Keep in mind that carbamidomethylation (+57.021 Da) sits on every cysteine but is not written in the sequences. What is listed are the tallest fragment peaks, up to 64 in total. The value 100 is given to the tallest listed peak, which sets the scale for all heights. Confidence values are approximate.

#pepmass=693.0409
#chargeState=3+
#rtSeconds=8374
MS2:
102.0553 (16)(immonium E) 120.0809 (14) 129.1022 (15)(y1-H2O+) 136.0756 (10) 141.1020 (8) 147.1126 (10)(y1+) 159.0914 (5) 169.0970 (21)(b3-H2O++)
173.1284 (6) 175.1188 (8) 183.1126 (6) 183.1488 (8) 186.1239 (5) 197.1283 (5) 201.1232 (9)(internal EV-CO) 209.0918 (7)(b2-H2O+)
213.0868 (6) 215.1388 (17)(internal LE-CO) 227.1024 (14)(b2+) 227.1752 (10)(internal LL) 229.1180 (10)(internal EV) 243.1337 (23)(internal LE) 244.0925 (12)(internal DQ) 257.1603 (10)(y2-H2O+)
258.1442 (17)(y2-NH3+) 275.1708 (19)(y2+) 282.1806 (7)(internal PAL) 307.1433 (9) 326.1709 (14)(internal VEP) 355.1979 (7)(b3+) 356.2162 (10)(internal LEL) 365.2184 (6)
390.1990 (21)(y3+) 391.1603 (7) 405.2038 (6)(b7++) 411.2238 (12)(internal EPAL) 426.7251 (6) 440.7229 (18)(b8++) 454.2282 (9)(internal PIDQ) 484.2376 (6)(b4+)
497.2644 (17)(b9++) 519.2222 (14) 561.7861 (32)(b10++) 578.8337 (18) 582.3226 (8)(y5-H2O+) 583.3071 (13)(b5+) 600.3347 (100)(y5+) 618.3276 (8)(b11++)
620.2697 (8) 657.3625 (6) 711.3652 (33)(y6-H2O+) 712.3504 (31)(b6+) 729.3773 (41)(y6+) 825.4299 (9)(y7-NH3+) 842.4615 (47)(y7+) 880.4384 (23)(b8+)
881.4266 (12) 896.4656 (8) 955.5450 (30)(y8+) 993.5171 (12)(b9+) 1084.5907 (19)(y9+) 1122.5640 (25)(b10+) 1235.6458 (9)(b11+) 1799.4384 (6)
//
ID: PEKEVEPALELLEPIDQK
Posterior probability: 0.99
Formula: C93H153N21O32
Error: +0.9 ppm
Share of listed intensity explained: 81%
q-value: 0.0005
From protein: Rab GDP dissociation inhibitor alpha (GDI1, P31150)
Taxon: Homo sapiens
Peptide ends: one end was not made by the enzyme

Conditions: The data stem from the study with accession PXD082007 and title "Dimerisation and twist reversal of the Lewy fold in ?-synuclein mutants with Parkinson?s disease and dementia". Source species: Homo sapiens. Conditions of this sample: material: brain; extract: sarkosyl-insoluble fraction; clinical group: Parkinson's disease; method: label-free LC-MS/MS, Q Exactive Plus. Digestion: trypsin. Acquired with HCD fragmentation.